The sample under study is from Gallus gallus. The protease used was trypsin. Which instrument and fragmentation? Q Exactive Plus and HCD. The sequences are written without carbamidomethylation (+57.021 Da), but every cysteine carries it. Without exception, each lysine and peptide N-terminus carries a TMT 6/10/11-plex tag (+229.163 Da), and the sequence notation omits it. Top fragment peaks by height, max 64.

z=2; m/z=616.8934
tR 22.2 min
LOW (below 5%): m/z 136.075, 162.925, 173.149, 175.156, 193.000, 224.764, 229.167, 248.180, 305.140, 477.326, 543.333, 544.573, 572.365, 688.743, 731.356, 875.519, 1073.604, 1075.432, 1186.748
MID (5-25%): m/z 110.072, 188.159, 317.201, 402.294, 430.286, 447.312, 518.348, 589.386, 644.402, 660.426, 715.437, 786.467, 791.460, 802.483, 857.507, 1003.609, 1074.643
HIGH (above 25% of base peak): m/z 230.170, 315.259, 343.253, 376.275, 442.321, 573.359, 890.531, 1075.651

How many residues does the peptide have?
Its length is 8 residues.

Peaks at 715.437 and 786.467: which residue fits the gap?
That is a gap of 71.030, so it matches alanine (A) (residue mass 71.037).

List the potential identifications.
1. IVMAAAAK: confident, 99%

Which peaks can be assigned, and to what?
| m/z | ion |
|---|---|
| 230.17 | cleaved tag |
| 315.26 | a1 |
| 343.25 | b1 |
| 376.28 | y1 |
| 430.29 | y2-17 |
| 442.32 | b2 |
| 447.31 | y2 |
| 518.35 | y3 |
| 572.37 | y4-17 |
| 573.36 | b3 |
| 589.39 | y4 |
| 644.40 | b4 |
| 660.43 | y5 |
| 715.44 | b5 |
| 786.47 | b6 |
| 791.46 | y6 |
| 857.51 | b7 |
| 890.53 | y7 |

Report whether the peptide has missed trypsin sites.
None were missed.